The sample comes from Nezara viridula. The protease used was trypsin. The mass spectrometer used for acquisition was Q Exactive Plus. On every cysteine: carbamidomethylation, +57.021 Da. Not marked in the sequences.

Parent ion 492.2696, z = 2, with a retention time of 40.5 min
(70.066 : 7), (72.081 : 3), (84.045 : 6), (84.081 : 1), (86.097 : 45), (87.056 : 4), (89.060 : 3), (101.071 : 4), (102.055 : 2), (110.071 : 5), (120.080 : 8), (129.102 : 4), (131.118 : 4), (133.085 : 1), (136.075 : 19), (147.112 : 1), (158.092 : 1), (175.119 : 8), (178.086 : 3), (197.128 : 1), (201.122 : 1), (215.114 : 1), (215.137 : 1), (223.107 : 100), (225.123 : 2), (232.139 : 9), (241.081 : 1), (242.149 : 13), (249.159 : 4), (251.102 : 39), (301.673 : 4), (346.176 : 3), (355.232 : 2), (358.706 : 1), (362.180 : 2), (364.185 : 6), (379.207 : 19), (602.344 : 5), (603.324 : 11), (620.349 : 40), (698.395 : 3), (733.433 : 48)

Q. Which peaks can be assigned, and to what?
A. 175.119 = y1; 232.139 = y2; 379.207 = y3; 620.349 = y5; 733.433 = y6; 251.102 = b2; 364.185 = b3; 158.092 = y1-NH3; 215.114 = y2-NH3; 362.180 = y3-NH3; 603.324 = y5-NH3; 358.706 = y6-NH3²⁺; 346.176 = b3-H2O; 223.107 = a2; 242.149 = internal-LQ; 355.232 = internal-LQL; 84.045 = Q-NH3 immonium; 86.097 = L/I immonium; 101.071 = Q immonium; 120.080 = F immonium; 136.075 = Y immonium

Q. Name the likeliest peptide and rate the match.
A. SYLQLFGR (prob. 99%)